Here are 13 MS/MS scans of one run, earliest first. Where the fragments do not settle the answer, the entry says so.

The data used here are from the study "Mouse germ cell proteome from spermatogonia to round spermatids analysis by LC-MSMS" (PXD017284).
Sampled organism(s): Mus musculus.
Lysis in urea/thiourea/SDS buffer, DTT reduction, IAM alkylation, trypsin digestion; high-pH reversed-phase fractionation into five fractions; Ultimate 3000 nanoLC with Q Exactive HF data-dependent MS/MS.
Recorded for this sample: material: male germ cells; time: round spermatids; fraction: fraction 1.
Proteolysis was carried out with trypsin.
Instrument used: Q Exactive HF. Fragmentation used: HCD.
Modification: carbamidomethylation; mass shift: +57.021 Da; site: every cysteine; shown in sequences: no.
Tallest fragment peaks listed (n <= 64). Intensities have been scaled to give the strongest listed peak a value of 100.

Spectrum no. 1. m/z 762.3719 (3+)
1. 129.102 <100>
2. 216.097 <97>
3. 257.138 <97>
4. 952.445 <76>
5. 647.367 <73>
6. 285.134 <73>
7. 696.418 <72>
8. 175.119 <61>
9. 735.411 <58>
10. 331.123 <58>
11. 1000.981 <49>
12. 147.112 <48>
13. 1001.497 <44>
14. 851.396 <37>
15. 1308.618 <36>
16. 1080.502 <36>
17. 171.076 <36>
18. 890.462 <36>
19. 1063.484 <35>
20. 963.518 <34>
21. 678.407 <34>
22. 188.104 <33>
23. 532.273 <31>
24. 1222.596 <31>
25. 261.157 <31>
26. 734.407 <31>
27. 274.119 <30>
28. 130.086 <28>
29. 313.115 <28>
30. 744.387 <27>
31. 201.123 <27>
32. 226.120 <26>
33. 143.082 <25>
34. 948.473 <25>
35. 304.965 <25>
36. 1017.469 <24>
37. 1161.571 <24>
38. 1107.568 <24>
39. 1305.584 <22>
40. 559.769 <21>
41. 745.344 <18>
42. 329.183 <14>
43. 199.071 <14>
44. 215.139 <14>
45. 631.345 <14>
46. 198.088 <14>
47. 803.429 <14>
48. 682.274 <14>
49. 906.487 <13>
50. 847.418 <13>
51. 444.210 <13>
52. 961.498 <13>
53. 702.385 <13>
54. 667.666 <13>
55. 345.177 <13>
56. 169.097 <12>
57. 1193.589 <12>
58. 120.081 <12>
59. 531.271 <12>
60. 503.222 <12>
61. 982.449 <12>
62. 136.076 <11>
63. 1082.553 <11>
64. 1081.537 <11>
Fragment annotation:
ion	m/z
y1 +K	147.112
y5	532.273
y6 +V	631.345
y7 +A	702.385
y8 +T	803.429
y9 +S	890.462
y10 +A	961.498
b9	847.418
b10 +T	948.473
y1-H2O	129.102
y1-NH3	130.086
y3-NH3	329.183
y4-NH3	444.210
b2-NH3	169.097
b12-H2O 2+	559.769
Rank 1: KGTTTN[Deamidated]ATATSTSTASTAVADAQK (likely)

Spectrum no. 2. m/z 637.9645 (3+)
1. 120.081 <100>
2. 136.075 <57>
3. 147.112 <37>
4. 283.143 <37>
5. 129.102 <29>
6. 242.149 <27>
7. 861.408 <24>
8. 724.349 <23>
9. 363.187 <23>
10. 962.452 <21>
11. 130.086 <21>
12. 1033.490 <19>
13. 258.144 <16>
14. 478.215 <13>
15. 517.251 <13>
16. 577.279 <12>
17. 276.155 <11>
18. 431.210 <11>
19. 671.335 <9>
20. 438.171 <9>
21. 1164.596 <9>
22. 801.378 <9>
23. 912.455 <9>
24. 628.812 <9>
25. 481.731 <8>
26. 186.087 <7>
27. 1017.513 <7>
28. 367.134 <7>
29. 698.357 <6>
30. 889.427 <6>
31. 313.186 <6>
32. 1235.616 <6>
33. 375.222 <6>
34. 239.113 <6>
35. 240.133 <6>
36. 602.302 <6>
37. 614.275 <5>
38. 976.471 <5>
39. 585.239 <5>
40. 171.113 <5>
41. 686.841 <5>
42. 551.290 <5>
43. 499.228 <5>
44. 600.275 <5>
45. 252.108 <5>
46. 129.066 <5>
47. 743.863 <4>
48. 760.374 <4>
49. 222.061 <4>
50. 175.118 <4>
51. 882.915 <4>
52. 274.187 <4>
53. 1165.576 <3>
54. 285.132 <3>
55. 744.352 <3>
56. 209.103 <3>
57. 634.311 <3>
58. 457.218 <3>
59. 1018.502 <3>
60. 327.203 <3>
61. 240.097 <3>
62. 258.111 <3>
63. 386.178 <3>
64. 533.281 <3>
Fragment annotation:
ion	m/z
y1 +K	147.112
y2 +E	276.155
y3 +V	375.222
y6 +QEQ	760.374
y7 +E	889.427
y8 +K	1017.513
y9 +F	1164.596
y10 +A	1235.616
y11 2+ +H	686.841
y12 2+ +N	743.863
y13 2+ +N[Deamidated]	801.378
y14 2+ +Y	882.915
y1-H2O	129.102
y1-NH3	130.086
y2-H2O	258.144
a2	283.143
internal HA	209.103
internal NH	252.108
internal N[Deamidated]NH	367.134
internal N[Deamidated]NHA	438.171
F immonium	120.081
Y immonium	136.075
Rank 1: FYN[Deamidated]NHAFKEQEQVEK (likely) or FYNN[Deamidated]HAFKEQEQVEK (long shot)
Positional isomers that this scan does not fully resolve.
Organism: Mus musculus

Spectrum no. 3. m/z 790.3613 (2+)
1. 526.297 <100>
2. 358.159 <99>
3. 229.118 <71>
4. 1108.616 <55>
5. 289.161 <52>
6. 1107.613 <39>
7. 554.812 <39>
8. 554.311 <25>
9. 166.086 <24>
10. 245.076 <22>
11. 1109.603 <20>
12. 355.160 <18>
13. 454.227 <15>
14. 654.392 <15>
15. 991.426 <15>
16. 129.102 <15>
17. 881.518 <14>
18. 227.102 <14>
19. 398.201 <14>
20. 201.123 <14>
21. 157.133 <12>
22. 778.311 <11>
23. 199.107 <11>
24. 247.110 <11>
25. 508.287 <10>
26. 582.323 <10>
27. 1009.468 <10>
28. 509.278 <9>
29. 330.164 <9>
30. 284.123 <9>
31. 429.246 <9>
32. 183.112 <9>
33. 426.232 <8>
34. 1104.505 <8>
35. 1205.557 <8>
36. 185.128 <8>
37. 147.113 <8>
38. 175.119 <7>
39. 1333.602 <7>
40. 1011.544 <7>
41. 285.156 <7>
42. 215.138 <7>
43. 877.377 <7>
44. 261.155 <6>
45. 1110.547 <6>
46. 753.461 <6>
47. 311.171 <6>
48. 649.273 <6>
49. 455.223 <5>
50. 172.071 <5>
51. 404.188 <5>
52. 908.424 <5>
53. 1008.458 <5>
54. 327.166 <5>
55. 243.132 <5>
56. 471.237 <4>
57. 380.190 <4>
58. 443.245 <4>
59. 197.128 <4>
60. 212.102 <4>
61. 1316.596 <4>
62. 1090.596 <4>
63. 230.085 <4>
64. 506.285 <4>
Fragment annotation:
ion	m/z
y1 +R	175.119
y2 +N	289.161
y3 +N[Deamidated]	404.188
y5 +MN	649.273
y6 +E	778.311
y7 +V	877.377
y8 +N	991.426
y9 +L	1104.505
y10 +T	1205.557
y11 +Q	1333.602
b2 +VM[Oxidation]	247.110
y11-NH3	1316.596
b2-CH4SO	183.112
b3-CH4SO	311.171
Rank 1: VM[Oxidation]QTLNVEMNN[Deamidated]NR (very likely)
Mods: oxidation on M2 and deamidation on N11
Matched intensity: 16%
Organism: Mus musculus

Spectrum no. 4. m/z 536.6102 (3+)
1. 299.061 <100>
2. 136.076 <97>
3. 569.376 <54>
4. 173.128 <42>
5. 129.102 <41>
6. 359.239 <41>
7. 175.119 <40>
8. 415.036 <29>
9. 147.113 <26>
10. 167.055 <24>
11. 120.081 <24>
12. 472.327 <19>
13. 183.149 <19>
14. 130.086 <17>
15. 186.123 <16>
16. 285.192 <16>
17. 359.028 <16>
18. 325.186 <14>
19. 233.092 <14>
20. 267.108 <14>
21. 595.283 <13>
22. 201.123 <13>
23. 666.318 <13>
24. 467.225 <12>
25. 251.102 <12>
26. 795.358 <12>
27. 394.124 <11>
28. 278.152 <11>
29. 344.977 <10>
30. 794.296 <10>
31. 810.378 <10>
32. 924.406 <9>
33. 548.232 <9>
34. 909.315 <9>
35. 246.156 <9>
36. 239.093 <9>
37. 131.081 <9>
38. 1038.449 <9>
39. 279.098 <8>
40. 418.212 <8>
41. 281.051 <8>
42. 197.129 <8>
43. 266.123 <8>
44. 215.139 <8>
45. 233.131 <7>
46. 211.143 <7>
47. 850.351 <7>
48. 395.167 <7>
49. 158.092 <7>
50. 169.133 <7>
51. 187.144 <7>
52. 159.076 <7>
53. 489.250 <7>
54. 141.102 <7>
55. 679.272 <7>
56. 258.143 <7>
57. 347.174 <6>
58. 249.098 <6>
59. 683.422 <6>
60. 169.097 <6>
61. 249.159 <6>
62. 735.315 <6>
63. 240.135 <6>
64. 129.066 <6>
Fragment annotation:
ion	m/z
y1 +R	175.119
y2 +A	246.156
y3 +L	359.239
y4 +I	472.327
y5 +P	569.376
y5 2+	285.192
y6 +N	683.422
b2 +SI	201.123
b4 +EH	467.225
b5 +Q	595.283
b6 +A	666.318
b7 +E	795.358
b8 +E	924.406
b9 +N	1038.449
y1-NH3	158.092
a2	173.128
internal NPI	325.186
internal EHQ	395.167
Rank 1: SIEHQAEENPILAR as its M+1 isotope (near certain)
Mods: none
Matched intensity: 33%
Organism: Mus musculus

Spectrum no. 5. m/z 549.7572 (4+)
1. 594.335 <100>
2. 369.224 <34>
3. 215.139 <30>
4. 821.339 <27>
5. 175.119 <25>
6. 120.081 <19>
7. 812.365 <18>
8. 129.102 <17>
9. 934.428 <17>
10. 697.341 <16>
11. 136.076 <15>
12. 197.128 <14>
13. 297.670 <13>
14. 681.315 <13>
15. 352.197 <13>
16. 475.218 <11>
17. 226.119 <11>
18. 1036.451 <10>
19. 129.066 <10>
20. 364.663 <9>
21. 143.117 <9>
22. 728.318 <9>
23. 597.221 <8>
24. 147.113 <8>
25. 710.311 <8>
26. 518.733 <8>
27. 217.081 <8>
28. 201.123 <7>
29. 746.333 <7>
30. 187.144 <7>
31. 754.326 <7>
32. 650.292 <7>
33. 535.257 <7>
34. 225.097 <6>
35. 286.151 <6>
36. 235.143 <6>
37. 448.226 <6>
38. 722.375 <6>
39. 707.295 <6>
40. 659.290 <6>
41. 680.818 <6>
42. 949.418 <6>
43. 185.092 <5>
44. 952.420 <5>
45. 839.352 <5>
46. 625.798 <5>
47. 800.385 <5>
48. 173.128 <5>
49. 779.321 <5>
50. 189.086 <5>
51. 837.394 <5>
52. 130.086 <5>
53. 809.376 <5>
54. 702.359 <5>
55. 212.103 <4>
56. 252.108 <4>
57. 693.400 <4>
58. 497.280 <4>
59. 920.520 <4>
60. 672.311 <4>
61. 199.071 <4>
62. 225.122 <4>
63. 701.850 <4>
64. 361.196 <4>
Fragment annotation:
ion	m/z
y1 +R	175.119
y6	697.341
y7 +D	812.365
y8 +H	949.418
y8 2+	475.218
y9 +S	1036.451
y9 2+	518.733
y11 2+ +TL	625.798
b6	659.290
b7 +S	746.333
y12-H2O 2+	680.818
y12-NH3 2+	681.315
b7-H2O	728.318
b7-H2O 2+	364.663
F immonium	120.081
Rank 1: KAEESNSAQTLSHDGGFFNR as its M+1 isotope (very likely)
Mods: none
Matched intensity: 25%
Organism: Mus musculus

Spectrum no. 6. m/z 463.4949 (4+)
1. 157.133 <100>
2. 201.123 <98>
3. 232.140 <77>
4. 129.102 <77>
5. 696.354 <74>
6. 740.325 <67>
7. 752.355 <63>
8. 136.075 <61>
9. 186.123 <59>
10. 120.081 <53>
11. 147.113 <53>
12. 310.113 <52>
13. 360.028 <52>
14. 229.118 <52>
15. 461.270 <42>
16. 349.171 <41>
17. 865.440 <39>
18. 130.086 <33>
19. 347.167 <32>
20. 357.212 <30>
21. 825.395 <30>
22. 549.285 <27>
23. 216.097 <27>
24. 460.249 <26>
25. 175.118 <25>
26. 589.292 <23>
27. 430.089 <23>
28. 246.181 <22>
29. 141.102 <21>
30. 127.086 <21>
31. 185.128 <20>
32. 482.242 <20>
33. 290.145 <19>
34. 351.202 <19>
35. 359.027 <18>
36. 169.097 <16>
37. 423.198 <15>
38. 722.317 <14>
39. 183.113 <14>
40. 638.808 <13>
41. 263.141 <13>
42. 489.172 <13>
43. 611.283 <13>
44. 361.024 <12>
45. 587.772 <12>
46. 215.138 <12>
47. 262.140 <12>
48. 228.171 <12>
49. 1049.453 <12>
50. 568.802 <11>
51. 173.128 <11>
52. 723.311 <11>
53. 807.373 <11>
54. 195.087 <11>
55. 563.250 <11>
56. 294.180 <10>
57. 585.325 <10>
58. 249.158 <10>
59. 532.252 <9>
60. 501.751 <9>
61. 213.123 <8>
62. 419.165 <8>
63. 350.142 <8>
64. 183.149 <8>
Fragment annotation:
ion	m/z
y1 +K	147.113
y2 +V	246.181
y4 +SQ	461.270
y9 2+	568.802
b2 +KV	228.171
b3 +E	357.212
b5 +LD	585.325
b10 2+	638.808
y1-H2O	129.102
y1-NH3	130.086
b6-H2O	696.354
b6-NH3 2+	349.171
Y immonium	136.075
Rank 1: KVELDEYRENISQVK as its M+1 isotope (near certain)
Mods: none
Matched intensity: 26%
Organism: Mus musculus

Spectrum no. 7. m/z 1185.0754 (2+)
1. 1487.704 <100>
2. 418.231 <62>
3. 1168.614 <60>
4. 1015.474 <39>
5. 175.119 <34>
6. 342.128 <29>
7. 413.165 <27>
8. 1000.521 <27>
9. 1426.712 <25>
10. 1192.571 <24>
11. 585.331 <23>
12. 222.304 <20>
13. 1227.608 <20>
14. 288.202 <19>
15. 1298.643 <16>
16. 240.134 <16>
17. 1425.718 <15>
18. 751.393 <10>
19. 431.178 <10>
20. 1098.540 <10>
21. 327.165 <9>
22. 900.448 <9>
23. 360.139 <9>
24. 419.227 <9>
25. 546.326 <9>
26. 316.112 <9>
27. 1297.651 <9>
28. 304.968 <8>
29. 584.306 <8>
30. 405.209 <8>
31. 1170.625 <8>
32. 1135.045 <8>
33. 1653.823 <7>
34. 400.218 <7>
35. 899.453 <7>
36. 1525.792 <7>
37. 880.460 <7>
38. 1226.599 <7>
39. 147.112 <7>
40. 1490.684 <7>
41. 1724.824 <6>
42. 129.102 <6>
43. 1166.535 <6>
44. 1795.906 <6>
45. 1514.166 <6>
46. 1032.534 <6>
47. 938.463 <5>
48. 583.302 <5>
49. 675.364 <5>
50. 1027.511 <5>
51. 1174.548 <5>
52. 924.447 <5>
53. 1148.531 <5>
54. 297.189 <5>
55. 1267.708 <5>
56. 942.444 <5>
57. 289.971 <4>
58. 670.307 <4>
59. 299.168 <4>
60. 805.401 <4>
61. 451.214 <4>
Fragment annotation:
ion	m/z
y1 +R	175.119
y2 +L	288.202
y5 +PAE	585.331
y9	899.453
y10 +Q	1027.511
y11 +A	1098.540
y13 +GA	1226.599
y14 +A	1297.651
y15 +Q	1425.718
b10	942.444
y3-NH3	400.218
b10-H2O	924.447
y13 isotope	1227.608
y15 isotope	1426.712
Rank 1: LGEDSAAAQVQAGAAQGGAEPAELR as its M+2 isotope (likely)

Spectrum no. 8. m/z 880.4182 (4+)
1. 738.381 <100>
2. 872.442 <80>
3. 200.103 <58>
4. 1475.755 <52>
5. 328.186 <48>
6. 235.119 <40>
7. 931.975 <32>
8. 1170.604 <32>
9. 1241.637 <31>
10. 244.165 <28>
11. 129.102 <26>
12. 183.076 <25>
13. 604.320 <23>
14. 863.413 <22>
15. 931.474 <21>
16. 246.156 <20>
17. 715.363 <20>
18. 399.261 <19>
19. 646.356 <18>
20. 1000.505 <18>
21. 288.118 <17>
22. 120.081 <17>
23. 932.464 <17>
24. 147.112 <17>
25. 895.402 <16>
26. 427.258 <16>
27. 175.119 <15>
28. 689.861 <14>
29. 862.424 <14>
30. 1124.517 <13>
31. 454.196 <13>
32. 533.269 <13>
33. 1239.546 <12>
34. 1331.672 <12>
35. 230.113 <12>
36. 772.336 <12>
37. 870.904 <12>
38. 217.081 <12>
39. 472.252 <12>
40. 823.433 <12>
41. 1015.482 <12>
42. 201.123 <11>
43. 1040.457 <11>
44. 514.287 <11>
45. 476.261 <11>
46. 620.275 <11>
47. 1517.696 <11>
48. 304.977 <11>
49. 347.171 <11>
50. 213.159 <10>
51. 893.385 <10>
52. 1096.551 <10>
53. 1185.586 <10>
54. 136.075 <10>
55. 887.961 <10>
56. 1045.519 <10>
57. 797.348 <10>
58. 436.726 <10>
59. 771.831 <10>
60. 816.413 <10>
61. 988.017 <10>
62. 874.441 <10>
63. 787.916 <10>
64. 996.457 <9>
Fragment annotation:
ion	m/z
y1 +R	175.119
y2 +A	246.156
y5 +SAE	533.269
y6 +L	646.356
y8 +PE	872.442
y8 2+	436.726
y9 +Q	1000.505
y11 +GL	1170.604
y12 +A	1241.637
y13 2+ +H	689.861
y14 +P	1475.755
y14 2+	738.381
y15 2+ +V	787.916
y16 2+ +A	823.433
y17 2+ +E	887.961
y18 2+ +S	931.474
y19 2+ +L	988.017
y20 2+ +D	1045.519
b2 +AQ	200.103
b3 +F	347.171
b8	895.402
b9 +T	996.457
b10 +Q	1124.517
b11 +D	1239.546
b11 2+	620.275
b14 2+ +STD	771.831
y10-NH3	1096.551
b2-NH3	183.076
internal LS	201.123
internal TD	217.081
internal TQ	230.113
internal PH	235.119
internal SEA	288.118
internal PHAGL	476.261
internal PHAGLQ	604.320
F immonium	120.081
b14 2+ isotope	772.336
y18 2+ isotope	931.975
Rank 1: AQFPHGQETQDSTDLSEAVPHAGLQPELSAEAR as its M+2 isotope (near certain)
Mods: none
Matched intensity: 68%
Organism: Mus musculus

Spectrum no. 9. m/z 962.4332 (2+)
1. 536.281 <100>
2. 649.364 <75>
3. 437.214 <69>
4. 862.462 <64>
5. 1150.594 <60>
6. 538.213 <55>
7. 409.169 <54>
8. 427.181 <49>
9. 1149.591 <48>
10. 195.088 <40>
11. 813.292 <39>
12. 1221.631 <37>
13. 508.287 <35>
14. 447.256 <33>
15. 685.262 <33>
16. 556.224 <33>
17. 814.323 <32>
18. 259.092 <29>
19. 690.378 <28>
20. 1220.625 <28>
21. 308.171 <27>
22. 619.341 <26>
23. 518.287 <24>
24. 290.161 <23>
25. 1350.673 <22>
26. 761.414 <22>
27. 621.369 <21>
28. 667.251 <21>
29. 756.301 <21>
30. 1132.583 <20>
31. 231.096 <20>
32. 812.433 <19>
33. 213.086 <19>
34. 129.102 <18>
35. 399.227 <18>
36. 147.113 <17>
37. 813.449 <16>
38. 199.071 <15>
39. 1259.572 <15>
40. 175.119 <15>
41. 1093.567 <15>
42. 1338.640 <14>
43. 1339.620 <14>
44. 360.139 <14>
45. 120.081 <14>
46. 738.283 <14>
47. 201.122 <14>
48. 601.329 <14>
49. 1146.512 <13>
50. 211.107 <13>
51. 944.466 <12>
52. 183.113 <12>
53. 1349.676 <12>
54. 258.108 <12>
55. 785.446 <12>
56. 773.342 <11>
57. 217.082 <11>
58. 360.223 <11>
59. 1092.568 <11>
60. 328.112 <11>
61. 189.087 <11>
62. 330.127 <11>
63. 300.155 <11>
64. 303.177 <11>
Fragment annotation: no ion series assigned
Rank 1: unknown

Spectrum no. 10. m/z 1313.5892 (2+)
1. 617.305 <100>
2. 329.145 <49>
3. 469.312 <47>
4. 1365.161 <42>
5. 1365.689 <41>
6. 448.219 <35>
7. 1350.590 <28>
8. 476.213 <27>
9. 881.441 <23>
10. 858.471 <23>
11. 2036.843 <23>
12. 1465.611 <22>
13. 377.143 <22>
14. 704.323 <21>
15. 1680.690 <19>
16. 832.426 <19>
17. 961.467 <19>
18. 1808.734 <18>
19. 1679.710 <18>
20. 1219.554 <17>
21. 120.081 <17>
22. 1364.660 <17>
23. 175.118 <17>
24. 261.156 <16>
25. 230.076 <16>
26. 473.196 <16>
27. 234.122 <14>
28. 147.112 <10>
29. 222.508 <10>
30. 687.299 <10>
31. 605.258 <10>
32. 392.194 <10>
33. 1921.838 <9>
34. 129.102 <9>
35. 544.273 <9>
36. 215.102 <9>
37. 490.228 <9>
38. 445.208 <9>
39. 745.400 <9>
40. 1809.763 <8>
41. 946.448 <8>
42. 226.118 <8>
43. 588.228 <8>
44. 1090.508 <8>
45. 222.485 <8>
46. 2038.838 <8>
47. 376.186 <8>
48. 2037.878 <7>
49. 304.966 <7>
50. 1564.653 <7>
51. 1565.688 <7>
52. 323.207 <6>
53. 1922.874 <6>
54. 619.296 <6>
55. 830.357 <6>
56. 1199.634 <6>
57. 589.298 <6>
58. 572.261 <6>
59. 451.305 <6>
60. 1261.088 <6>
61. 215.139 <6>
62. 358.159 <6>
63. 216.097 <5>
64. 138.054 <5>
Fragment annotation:
ion	m/z
y1 +K	147.112
y2 +N	261.156
y3 +M	392.194
y5 +PQ	617.305
y6 +K	745.400
y7 +S	832.426
y8 +E	961.467
y9 +E	1090.508
y10 +E	1219.554
y11 +M	1350.590
y12 +D	1465.611
y14 +DV	1679.710
y15 +E	1808.734
y16 +L	1921.838
y17 +D	2036.843
b2 +VD	215.102
b3 +N	329.145
b4 +F	476.213
b5 +L	589.298
b6 +D	704.323
b8 +LE	946.448
y1-H2O	129.102
b5-NH3	572.261
b6-NH3	687.299
a4	448.219
internal PQ	226.118
internal DN	230.076
internal DLE	358.159
internal FLD	376.186
internal DNF	377.143
internal DNFL	490.228
F immonium	120.081
Rank 1: VDNFLDLEDVDMEEESKPQMNK as its M+1 isotope (near certain)
Mods: none
Matched intensity: 59%
Organism: Mus musculus

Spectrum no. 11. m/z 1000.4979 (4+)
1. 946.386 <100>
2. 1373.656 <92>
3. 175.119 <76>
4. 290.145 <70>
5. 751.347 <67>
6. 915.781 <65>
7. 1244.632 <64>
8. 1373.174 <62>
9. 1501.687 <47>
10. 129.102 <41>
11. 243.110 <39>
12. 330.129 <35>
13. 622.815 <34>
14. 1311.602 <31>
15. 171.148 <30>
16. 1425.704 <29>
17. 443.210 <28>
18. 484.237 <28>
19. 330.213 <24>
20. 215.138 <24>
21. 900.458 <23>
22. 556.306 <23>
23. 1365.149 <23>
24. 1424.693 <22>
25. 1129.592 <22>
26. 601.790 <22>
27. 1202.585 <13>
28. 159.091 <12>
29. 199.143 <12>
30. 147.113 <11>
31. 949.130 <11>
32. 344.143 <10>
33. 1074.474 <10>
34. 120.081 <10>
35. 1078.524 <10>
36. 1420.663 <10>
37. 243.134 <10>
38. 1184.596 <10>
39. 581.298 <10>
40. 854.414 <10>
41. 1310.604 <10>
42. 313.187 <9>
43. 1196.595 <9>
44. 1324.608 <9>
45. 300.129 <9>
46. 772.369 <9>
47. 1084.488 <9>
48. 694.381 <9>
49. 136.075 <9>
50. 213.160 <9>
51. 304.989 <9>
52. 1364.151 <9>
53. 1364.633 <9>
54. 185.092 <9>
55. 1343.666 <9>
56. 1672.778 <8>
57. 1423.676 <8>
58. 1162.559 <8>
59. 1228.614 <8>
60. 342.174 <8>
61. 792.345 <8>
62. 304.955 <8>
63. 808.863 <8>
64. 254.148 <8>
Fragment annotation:
ion	m/z
y1 +R	175.119
y2 +D	290.145
y7	946.386
y8 +K	1074.474
y9 +K	1202.585
y9 2+	601.790
y12 +PSD	1501.687
y12 2+	751.347
y13 2+ +D	808.863
y19 2+	1162.559
y22 2+ +PIN	1324.608
y23 2+ +P	1373.174
y23 3+	915.781
b2 +VV	199.143
b3 +N	313.187
y23-H2O 2+	1364.151
y23-NH3 2+	1364.633
b6-H2O	581.298
b7-H2O	694.381
a2	171.148
internal PS	185.092
internal TL	215.138
internal NQ	243.110
internal EI	243.134
internal NQG	300.129
internal DDV	330.129
internal VNQ	342.174
internal LDD	344.143
internal LDDV	443.210
internal KPEE	484.237
internal PSDKK	556.306
W immonium	159.091
Rank 1: VVNQGTLLDDVVPPINPPREIDDPSDKKPEEWDDR as its M+1 isotope (very likely)
Mods: none
Matched intensity: 59%
Organism: Mus musculus

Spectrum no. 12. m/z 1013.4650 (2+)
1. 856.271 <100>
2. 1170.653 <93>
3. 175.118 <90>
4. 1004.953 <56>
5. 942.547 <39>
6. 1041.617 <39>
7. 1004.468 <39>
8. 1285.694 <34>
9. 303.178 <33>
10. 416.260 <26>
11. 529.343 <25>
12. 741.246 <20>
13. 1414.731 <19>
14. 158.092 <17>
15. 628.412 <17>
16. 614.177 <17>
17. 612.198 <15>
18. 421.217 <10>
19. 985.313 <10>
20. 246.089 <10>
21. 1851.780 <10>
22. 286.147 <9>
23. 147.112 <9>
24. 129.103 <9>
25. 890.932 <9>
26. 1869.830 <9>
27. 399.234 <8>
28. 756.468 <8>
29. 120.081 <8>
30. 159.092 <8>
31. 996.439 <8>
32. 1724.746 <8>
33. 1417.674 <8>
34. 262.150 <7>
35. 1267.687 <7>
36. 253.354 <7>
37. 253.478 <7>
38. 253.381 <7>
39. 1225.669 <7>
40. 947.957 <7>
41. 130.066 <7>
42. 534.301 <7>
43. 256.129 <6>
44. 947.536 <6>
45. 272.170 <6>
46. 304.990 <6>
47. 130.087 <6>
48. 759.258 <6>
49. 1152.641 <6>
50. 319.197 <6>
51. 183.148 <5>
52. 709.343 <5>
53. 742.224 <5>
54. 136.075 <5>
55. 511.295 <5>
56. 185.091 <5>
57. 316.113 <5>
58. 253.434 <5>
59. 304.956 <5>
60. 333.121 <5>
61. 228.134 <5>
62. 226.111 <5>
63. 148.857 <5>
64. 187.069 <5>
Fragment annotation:
ion	m/z
y1 +R	175.118
y3 +GA	303.178
y4 +I	416.260
y5 +I	529.343
y6 +V	628.412
y7 +Q	756.468
y8 +W	942.547
y9 +V	1041.617
y10 +E	1170.653
y11 +D	1285.694
y12 +E	1414.731
y15 2+ +SQE[Cation:Na]	890.932
b2 +MN	246.089
b3 +S	333.121
b5 +QE[Cation:Na]	612.198
b6 +E	741.246
b7 +D	856.271
b8 +E	985.313
y1-NH3	158.092
y3-NH3	286.147
y4-NH3	399.234
y10-H2O	1152.641
p-H2O 2+	1004.468
p-NH3 2+	1004.953
internal QV	228.134
W immonium	159.092
Rank 1: MNSQEEDEVWQVIIGAR with a sodium ion in place of a proton (+21.982 Da) (unlocalised) (very likely)
Organism: Mus musculus

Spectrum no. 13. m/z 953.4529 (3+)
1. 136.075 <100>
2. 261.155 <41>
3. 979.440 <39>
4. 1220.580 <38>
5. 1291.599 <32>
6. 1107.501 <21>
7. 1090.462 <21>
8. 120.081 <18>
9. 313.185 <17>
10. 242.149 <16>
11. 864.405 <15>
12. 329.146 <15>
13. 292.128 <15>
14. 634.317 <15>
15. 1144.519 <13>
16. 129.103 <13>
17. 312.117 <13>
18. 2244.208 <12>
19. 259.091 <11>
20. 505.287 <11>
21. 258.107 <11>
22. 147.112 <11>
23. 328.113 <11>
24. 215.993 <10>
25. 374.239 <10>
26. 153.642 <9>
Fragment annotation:
ion	m/z
y1 +K	147.112
y2 +N	261.155
y3 +L	374.239
y4 +M	505.287
y5 +E	634.317
y7 +TE	864.405
y8 +D	979.440
y9 +Q	1107.501
y10 +L	1220.580
y11 +A	1291.599
y19 2+	1144.519
b2 +QE	258.107
b3 +A	329.146
y1-H2O	129.103
y9-NH3	1090.462
b3-NH3	312.117
internal LQ	242.149
internal EE	259.091
internal YQ	292.128
internal ALQ	313.185
F immonium	120.081
Y immonium	136.075
Rank 1: QEALQTEFNTYQLALQDTEEMLNK as its M+1 isotope (near certain)
Mods: none
Matched intensity: 92%
Organism: Mus musculus